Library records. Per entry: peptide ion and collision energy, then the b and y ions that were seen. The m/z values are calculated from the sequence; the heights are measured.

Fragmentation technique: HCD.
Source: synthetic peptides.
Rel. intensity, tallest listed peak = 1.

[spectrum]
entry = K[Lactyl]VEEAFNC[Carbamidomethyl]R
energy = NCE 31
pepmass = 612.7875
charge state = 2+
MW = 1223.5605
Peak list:
- 175.12 / 0.678 = y(1)
- 300.19 / 1.000 = b(2)
- 429.23 / 0.983 = b(3)
- 512.73 / 0.040 = y(8)++
- 558.28 / 0.160 = b(4)
- 596.26 / 0.016 = y(4)
- 629.31 / 0.039 = b(5)
- 776.38 / 0.012 = b(6)

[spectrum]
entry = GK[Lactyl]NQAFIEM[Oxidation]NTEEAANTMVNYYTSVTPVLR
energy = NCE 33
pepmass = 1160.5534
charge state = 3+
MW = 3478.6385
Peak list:
- 175.12 / 0.329 = y(1)
- 258.14 / 0.373 = b(2)
- 288.20 / 0.128 = y(2)
- 372.19 / 0.188 = b(3)
- 387.27 / 0.019 = y(3)
- 484.32 / 0.910 = y(4)
- 500.25 / 0.132 = b(4)
- 554.26 / 0.138 = b(9)++
- 571.28 / 0.223 = b(5)
- 585.37 / 0.648 = y(5)
- 684.44 / 0.208 = y(6)
- 718.35 / 0.126 = b(6)
- 771.47 / 0.488 = y(7)
- 831.44 / 0.155 = b(7)
- 872.52 / 0.770 = y(8)
- 960.48 / 0.084 = b(8)
- 969.43 / 0.013 = b(17)++
- 1035.58 / 1.000 = y(9)
- 1107.51 / 0.021 = b(9)
- 1198.65 / 0.416 = y(10)
- 1221.56 / 0.017 = b(10)
- 1312.69 / 0.900 = y(11)
- 1322.60 / 0.016 = b(11)
- 1411.76 / 0.475 = y(12)
- 1451.65 / 0.013 = b(12)
- 1542.80 / 0.205 = y(13)
- 1643.85 / 0.106 = y(14)
- 1757.89 / 0.066 = y(15)
- 1828.93 / 0.047 = y(16)
- 1899.96 / 0.023 = y(17)

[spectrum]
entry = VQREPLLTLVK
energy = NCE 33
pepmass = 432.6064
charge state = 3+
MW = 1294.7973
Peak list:
- 147.11 / 1.000 = y(1)
- 192.62 / 0.029 = b(3)++
- 228.13 / 0.093 = b(2)
- 230.66 / 0.012 = y(4)++
- 246.18 / 0.717 = y(2)
- 257.14 / 0.221 = b(4)++
- 305.67 / 0.437 = b(5)++
- 359.27 / 0.257 = y(3)
- 362.21 / 0.051 = b(6)++
- 384.24 / 0.173 = b(3)
- 392.27 / 0.018 = y(7)++
- 418.75 / 0.011 = b(7)++
- 460.31 / 0.542 = y(4)
- 513.28 / 0.624 = b(4)
- 534.84 / 0.073 = y(9)++
- 573.40 / 0.465 = y(5)
- 598.87 / 0.182 = y(10)++
- 610.33 / 0.299 = b(5)
- 686.48 / 0.086 = y(6)
- 723.41 / 0.582 = b(6)
- 783.53 / 0.044 = y(7)
- 836.50 / 0.060 = b(7)
- 937.55 / 0.050 = b(8)
- 1050.63 / 0.076 = b(9)